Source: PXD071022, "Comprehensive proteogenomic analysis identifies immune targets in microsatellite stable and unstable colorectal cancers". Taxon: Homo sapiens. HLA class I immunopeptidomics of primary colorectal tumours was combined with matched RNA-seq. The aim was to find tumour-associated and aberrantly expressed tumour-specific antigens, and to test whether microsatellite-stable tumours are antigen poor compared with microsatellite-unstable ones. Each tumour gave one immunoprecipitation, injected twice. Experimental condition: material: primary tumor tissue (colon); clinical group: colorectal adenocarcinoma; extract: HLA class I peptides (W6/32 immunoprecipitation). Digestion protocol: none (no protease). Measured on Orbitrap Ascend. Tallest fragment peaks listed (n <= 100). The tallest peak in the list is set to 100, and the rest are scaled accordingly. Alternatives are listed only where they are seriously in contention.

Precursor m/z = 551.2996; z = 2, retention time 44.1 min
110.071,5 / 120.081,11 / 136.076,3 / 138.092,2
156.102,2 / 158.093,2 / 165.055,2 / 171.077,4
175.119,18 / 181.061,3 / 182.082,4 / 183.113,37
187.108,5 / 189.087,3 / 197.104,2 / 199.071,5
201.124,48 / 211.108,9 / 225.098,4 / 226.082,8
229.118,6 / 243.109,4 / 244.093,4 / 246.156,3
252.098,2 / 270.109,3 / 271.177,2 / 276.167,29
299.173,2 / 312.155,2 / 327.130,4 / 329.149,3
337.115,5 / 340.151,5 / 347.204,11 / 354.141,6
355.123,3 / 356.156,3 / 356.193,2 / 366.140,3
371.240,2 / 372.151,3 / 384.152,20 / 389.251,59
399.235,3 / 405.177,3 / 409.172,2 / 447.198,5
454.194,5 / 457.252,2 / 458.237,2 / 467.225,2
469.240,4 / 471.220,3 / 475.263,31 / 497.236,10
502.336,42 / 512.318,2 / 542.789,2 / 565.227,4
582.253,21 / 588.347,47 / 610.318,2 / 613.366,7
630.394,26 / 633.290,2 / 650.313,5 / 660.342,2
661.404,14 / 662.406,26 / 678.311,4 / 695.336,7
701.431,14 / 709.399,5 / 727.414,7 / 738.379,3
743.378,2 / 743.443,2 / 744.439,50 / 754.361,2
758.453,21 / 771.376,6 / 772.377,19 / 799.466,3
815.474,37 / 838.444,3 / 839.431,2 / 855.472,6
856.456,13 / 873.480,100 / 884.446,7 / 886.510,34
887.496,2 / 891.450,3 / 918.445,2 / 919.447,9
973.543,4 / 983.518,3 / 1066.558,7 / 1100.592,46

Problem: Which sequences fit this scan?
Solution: EVENQILTR - 99%

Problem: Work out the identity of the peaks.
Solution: 158.093 is y1-NH3, 175.119 is y1, 201.124 is a2, 211.108 is b2-H2O, 226.082 is EN-H2O internal, 229.118 is b2, 243.109 is NQ internal, 244.093 is EN internal, 276.167 is y2, 340.151 is b3-H2O, 354.141 is ENQ-H2O internal, 356.193 is NQI internal, 371.240 is y3-H2O, 372.151 is ENQ internal, 389.251 is y3, 454.194 is b4-H2O, 471.220 is VENQ internal, 502.336 is y4, 542.789 is p-NH3(2+), 582.253 is b5-H2O, 613.366 is y5-NH3, 630.394 is y5, 695.336 is b6-H2O, 727.414 is y6-NH3, 744.439 is y6, 855.472 is y7-H2O, 856.456 is y7-NH3, 873.480 is y7
Looks chimeric with: ESAGGLIQTAR, 2+, precursor 551.80. Ions: 246.156 is y2, 347.204 is y3, 475.263 is y4, 588.347 is y5, 701.431 is y6, 758.453 is y7, 815.474 is y8, 886.510 is y9, 973.543 is y10